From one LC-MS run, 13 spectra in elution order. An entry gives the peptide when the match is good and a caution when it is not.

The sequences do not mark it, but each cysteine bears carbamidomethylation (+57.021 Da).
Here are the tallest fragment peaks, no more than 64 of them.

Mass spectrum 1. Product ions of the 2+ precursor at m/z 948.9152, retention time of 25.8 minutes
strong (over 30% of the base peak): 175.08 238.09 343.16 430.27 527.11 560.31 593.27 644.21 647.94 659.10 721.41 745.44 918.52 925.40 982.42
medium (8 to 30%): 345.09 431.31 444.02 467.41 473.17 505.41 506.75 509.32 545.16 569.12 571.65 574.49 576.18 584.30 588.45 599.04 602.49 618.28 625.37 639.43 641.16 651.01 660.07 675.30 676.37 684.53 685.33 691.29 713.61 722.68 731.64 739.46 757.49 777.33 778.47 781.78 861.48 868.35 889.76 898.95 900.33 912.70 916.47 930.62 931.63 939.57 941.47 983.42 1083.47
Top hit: VGDGDTGPNTGGM[Oxidation]GAYSPAR selected as M+1, probability 0.99
Marked peaks:
175.08 → y1
343.16 → y3
430.27 → y4
431.31 → y4 iso1
444.02 → b5
527.11 → b6-H2O
545.16 → b6
584.30 → b7-H2O
593.27 → y5
647.94 → y13++
676.37 → y14++
721.41 → y7
868.35 → y8
898.95 → y19++
925.40 → y9
939.57 → precursor-H2O++
982.42 → y10
983.42 → y10 iso1
1083.47 → y11

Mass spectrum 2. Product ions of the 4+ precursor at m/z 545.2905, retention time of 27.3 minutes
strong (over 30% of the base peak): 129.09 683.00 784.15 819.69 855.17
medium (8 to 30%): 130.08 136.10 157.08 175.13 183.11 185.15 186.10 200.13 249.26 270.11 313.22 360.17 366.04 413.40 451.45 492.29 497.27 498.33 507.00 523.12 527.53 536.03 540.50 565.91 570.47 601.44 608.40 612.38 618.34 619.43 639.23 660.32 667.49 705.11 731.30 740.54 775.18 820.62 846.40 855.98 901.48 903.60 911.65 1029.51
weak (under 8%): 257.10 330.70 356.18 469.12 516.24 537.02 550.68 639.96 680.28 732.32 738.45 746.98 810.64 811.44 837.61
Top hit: AKGVIAASAGNHAQGLAYHANR selected as M+1, probability 0.99
Marked peaks:
129.09 → b3++
136.10 → imm(Y)
157.08 → y1-H2O
175.13 → y1
183.11 → b2-NH3
200.13 → b2
249.26 → y4++
257.10 → b3
330.70 → y5++
356.18 → b4
360.17 → y3
451.45 → y8++ or y12+++
497.27 → y4
498.33 → y4 iso1
550.68 → y10++
565.91 → b13-H2O++
619.43 → y11++
660.32 → y5
667.49 → b15++
705.11 → y13++
731.30 → y6
732.32 → y6 iso1
740.54 → y14++
784.15 → y15++
819.69 → y16++
855.17 → y17++
901.48 → y8
911.65 → y18++
1029.51 → y9

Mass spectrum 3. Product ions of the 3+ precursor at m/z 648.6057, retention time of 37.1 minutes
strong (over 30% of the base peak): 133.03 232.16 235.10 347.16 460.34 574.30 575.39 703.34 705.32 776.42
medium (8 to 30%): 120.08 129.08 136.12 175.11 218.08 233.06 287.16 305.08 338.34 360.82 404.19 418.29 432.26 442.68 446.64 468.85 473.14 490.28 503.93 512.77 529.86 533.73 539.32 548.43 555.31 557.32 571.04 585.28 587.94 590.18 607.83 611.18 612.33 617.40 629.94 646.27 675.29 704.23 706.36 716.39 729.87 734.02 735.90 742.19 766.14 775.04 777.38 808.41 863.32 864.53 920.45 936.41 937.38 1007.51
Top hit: SCREGICGSCAMNIDGR selected as M+1, probability 0.99
Marked peaks:
175.11 → y1
232.16 → y2
347.16 → y3
404.19 → b3
432.26 → b7++
460.34 → y4
468.85 → y8++
557.32 → y5-NH3
574.30 → y5
575.39 → y5 iso1
590.18 → b5
675.29 → a6
703.34 → b6
704.23 → b6 iso1
705.32 → y6
706.36 → y6 iso1
776.42 → y7
777.38 → y7 iso1
863.32 → b7
920.45 → b8
936.41 → y8
937.38 → y8 iso1
1007.51 → b9

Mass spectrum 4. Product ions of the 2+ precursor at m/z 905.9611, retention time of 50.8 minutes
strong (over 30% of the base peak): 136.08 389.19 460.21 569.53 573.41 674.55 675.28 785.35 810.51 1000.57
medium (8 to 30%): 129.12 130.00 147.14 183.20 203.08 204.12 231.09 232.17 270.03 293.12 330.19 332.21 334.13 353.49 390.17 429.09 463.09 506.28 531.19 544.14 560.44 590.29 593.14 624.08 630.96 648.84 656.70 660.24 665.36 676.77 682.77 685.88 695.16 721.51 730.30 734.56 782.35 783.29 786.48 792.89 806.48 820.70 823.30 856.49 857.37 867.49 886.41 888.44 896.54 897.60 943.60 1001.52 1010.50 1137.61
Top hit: GLYEPIHGSAPDIAGQGK selected as M+1, probability 0.99
Marked peaks:
129.12 → y1-H2O
136.08 → imm(Y)
147.14 → y1
332.21 → y3
334.13 → b3
389.19 → y4
460.21 → y5
463.09 → b4
560.44 → b5
569.53 → y12++
573.41 → y6
674.55 → y14++
782.35 → a7
785.35 → y8
786.48 → y8 iso1
810.51 → b7
820.70 → y16++
856.49 → y9
867.49 → b8
896.54 → precursor-H2O++
943.60 → y10
1000.57 → y11
1001.52 → y11 iso1
1137.61 → y12

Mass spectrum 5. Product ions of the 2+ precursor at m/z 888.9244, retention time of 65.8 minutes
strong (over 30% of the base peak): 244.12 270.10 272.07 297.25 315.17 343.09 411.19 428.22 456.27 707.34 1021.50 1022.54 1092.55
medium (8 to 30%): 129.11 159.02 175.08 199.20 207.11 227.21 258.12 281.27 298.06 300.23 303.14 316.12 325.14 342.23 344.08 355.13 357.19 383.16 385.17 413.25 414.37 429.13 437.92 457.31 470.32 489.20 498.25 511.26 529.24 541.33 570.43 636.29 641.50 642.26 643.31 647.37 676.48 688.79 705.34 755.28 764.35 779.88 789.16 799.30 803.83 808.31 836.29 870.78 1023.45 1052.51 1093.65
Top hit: ADGVLIDAPCSGTGTWR selected as M+1, probability 0.90
Marked peaks:
175.08 → y1
244.12 → b3
315.17 → a4
325.14 → b4-H2O
343.09 → b4
456.27 → b5
457.31 → b5 iso1
511.26 → y9++
541.33 → a6
755.28 → b8
764.35 → y7
1021.50 → y9
1022.54 → y9 iso1
1092.55 → y10
1093.65 → y10 iso1

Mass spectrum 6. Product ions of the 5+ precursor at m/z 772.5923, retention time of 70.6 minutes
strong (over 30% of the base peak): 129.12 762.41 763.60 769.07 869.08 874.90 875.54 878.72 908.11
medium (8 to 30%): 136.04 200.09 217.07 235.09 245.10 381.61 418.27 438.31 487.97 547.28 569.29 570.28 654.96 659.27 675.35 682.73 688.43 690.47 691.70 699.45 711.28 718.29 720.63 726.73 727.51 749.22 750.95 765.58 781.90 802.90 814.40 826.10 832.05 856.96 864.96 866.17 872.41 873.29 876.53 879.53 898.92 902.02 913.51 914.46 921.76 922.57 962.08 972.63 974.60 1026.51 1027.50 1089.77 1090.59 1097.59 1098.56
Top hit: DEVERGQVLAKPGSITPHTDFQSEVYVLSKEEGGR selected as M+1, probability 0.95
Marked peaks:
136.04 → imm(Y)
217.07 → a2
245.10 → b2
418.27 → y4
438.31 → y8++
487.97 → y9++
547.28 → y5
569.29 → y10++
675.35 → y6
690.47 → b13++
762.41 → y7
769.07 → precursor-H2O^5
814.40 → b7
874.90 → b24+++
875.54 → y8
876.53 → y8 iso1
878.72 → y24+++
908.11 → b25+++
913.51 → b8
914.46 → b8 iso1
972.63 → y17++
974.60 → y9
1026.51 → b9
1027.50 → b9 iso1
1089.77 → y19++
1097.59 → b10
1098.56 → b10 iso1

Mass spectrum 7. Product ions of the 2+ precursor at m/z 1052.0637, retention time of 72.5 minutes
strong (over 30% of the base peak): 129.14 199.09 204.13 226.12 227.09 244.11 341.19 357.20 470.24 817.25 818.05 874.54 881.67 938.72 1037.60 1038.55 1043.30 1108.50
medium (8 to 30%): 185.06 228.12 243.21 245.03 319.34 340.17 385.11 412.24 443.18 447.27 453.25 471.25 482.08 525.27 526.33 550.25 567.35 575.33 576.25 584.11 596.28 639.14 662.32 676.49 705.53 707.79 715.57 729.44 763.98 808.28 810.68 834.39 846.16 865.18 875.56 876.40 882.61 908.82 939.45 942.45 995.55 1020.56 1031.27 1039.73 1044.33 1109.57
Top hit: IINEPTAAALAYGLEKQDGK selected as M+1, probability 0.99
Marked peaks:
129.14 → y1-H2O
199.09 → a2
204.13 → y2
227.09 → b2
319.34 → y3
341.19 → b3
447.27 → y4
453.25 → b4-NH3
470.24 → b4
550.25 → b5-NH3
567.35 → b5
575.33 → y5
817.25 → y7 or y16++
874.54 → y8
881.67 → y17++ or b9
938.72 → y18++
1020.56 → y9-NH3
1037.60 → y9
1108.50 → y10
1109.57 → y10 iso1

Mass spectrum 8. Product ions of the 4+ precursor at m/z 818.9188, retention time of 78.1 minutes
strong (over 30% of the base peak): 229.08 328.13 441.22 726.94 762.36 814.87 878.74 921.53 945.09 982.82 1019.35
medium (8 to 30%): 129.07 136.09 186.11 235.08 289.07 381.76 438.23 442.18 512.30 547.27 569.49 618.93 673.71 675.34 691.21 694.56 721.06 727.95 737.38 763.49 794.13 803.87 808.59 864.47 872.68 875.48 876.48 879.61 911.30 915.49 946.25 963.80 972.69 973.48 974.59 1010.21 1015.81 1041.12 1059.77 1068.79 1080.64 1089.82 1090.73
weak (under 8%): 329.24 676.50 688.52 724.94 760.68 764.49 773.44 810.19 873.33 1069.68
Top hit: [Carbamyl]-GQVLAKPGSITPHTDFQSEVYVLSKEEGGR, probability 0.85
Marked peaks:
136.09 → imm(Y)
229.08 → b2
289.07 → y3
328.13 → b3
381.76 → y7++
438.23 → y8++
441.22 → b4
442.18 → b4 iso1
512.30 → b5
547.27 → y5
569.49 → y10++
618.93 → y11++
675.34 → y6
676.50 → y6 iso1
694.56 → y18+++
726.94 → y19+++ or y13++
737.38 → b7
760.68 → y20+++
762.36 → y7
763.49 → y7 iso1
773.44 → b15++
864.47 → y15++ or b9-NH3
875.48 → y8
876.48 → y8 iso1
878.74 → y24+++
911.30 → b17++
921.53 → y25+++ or y16++
945.09 → y26+++
972.69 → y17++
974.59 → y9
982.82 → y27+++
1015.81 → y28+++
1019.35 → b19++
1041.12 → y18++
1068.79 → b20++
1080.64 → y19-H2O++
1089.82 → y19++

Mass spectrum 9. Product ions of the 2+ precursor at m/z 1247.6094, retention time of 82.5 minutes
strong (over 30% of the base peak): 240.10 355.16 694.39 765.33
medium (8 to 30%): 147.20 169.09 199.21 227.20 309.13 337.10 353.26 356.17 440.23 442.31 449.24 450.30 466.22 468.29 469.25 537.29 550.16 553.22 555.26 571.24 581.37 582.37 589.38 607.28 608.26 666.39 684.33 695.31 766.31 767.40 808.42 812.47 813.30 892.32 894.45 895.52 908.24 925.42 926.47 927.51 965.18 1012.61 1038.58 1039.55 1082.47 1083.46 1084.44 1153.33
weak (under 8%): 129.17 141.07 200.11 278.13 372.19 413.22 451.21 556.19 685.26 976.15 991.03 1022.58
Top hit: IIPAADLSEQISTAGMEASGTGNMK selected as M+2, probability 0.99
Marked peaks:
129.17 → y1-H2O
147.20 → y1
199.21 → a2
227.20 → b2
278.13 → y2
449.24 → y4
466.22 → b5
550.16 → y5
581.37 → b6
582.37 → b6 iso1
607.28 → y6
608.26 → y6 iso1
666.39 → a7
694.39 → b7 or y7
765.33 → y8
766.31 → y8 iso1
894.45 → y9
895.52 → y9 iso1
1038.58 → b10
1082.47 → y11
1083.46 → y11 iso1

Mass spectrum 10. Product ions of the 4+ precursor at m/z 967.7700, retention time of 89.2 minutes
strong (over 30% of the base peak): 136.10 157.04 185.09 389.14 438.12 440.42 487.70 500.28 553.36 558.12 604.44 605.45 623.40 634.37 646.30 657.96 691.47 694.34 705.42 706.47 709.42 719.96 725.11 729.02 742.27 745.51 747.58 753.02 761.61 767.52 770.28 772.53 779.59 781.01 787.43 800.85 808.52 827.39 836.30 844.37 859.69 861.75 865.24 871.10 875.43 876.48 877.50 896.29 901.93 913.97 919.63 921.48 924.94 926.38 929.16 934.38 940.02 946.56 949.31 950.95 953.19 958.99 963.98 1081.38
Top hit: IALAMIEAAEAKGDLKPGGTIVEPTSGNTGVGLAM[Oxidation]VAAVK selected as M+1, probability 0.60 / IALAMIEAAEAKGDLKPGGTIVEPTSGN[Deamidated]TGVGLAM[Oxidation]VAAVK, probability 0.15
Deamidation and a 13C precursor both add about 1 Da.
Marked peaks, assuming the first:
157.04 → a2
185.09 → b2
500.28 → b5
634.37 → y6
705.42 → y7
875.43 → y9

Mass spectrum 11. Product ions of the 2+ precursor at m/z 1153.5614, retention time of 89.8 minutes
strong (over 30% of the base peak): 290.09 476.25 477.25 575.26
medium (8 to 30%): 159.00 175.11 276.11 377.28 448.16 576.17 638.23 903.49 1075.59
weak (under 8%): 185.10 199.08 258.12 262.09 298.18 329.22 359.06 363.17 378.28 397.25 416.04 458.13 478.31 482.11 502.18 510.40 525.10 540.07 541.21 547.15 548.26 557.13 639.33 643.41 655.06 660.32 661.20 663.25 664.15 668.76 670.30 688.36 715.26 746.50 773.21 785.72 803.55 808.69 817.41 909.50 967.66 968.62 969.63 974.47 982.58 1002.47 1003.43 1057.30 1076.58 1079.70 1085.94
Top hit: CEWVLEGGAIDGDGTGLVVTTR selected as M+1, probability 0.98
Marked peaks:
159.00 → imm(W)
175.11 → y1
258.12 → y2-H2O
262.09 → a2
276.11 → y2
290.09 → b2
377.28 → y3
378.28 → y3 iso1
448.16 → a3
458.13 → b3-H2O
476.25 → y4
477.25 → y4 iso1
547.15 → a4
557.13 → b4-H2O
575.26 → b4 or y5
660.32 → a5
670.30 → b5-H2O
817.41 → b6
903.49 → y9
974.47 → a9
1002.47 → b9
1003.43 → b9 iso1
1075.59 → y11
1076.58 → y11 iso1

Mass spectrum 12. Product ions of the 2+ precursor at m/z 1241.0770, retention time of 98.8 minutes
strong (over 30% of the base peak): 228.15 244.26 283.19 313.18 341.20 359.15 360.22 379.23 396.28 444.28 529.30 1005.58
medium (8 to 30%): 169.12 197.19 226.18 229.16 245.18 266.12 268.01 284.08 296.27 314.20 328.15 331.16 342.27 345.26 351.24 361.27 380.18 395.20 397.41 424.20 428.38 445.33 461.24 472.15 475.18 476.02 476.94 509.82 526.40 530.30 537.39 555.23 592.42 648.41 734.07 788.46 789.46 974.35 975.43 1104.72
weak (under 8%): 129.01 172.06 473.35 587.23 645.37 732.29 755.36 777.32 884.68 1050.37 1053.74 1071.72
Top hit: IGGLMPVYDGSWTEWGSDPSTPK selected as M+1, probability 0.90
Marked peaks:
129.01 → y1-H2O
226.18 → y2-H2O
228.15 → b3
244.26 → y2
328.15 → y3-NH3
341.20 → b4
345.26 → y3
444.28 → a5
472.15 → b5
529.30 → y5
530.30 → y5 iso1
788.46 → y8
789.46 → y8 iso1
974.35 → y9
975.43 → a10

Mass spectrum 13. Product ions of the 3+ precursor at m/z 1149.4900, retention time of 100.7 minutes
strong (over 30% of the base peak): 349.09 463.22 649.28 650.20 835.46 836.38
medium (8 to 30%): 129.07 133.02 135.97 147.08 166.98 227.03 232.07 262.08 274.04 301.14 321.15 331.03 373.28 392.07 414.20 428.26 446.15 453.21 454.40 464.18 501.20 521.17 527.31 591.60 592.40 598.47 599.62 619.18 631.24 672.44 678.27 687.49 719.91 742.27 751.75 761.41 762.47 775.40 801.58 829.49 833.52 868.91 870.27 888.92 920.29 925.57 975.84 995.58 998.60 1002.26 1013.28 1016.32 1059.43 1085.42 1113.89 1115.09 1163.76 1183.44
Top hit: AKLDGLYECILCACCSTSCPSYWWNSDK selected as M+2, probability 0.98
Marked peaks:
129.07 → y1-H2O
135.97 → imm(Y)
147.08 → y1
232.07 → y4++
262.08 → y2
349.09 → y3
428.26 → b4
463.22 → y4
464.18 → y4 iso1
598.47 → b6
631.24 → y5-H2O
649.28 → y5
650.20 → y5 iso1
761.41 → b7
762.47 → b7 iso1
835.46 → y6

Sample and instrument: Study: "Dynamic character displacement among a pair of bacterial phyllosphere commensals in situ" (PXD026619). The study covers Rhizobium sp. Leaf68 and Sphingomonas sp. Leaf257. Cell pellets lysed in urea with sonication, reduced, alkylated, trypsin digested, C18 desalted; analysed by nanoUPLC on Orbitrap Fusion Tribrid, 3% ACN/0.1% FA resolubilization. Protease: trypsin. MS2 spectra: HCD, acquired on Orbitrap Fusion. The fragment scans are low resolution (about ±0.5 m/z).